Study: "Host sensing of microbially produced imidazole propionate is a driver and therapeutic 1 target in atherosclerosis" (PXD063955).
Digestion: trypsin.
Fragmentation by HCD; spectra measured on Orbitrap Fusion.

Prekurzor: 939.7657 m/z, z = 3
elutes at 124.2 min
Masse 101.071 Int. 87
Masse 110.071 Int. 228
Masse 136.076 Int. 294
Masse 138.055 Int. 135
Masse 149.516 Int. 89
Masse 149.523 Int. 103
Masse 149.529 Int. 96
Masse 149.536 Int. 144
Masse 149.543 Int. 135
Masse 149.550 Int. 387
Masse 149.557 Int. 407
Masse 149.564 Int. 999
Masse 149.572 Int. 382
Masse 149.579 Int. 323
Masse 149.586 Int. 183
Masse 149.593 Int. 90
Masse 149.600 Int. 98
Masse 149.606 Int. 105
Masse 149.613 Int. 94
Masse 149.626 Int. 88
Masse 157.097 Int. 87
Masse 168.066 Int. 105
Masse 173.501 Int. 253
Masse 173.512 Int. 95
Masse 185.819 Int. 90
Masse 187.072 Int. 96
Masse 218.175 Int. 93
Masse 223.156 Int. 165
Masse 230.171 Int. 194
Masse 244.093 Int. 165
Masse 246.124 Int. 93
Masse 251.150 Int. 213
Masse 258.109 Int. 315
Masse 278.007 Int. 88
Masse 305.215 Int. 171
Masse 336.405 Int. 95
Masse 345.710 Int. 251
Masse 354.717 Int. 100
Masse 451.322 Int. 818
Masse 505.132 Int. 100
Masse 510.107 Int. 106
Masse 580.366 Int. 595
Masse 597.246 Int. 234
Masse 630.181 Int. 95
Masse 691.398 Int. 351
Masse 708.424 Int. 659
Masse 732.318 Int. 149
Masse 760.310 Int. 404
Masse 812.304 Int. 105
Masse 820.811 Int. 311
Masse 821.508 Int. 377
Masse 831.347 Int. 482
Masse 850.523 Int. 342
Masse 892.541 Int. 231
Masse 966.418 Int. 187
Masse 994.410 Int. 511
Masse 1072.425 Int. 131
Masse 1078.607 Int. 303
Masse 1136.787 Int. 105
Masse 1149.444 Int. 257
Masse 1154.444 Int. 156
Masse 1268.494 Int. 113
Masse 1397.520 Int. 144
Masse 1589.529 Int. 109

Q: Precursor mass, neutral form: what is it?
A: It is 2816.275 Da, since (m/z − 1.00728) × 3 gives that value.

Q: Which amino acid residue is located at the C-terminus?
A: Lysine, K.

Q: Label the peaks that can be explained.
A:
y1: 451.322
y3: 708.424
y2: 580.366
b8: 994.410
b7: 831.347
b6: 760.310
y4: 821.508
y3-NH3: 691.398
internal-QE: 258.109
b13^2+: 820.811
y7: 1078.607
Imm-Y: 136.076
y3-H2O^2+: 345.710
b5: 597.246
y5: 892.541
Imm-H: 110.071
b2: 251.150
a8: 966.418
cleaved tag: 305.215
internal-NE: 244.093
a2: 223.156
b9: 1154.444
a6: 732.318
b11: 1397.520
b10: 1268.494
b13-NH3^2+: 812.304
y3^2+: 354.717
internal-GE: 187.072
Imm-Q: 101.071
internal-VG: 157.097

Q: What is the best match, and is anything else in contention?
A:
  HIDC(+57.02)AYAYC(+57.02)NENEVGEAIQEK(+304.21) (0.99)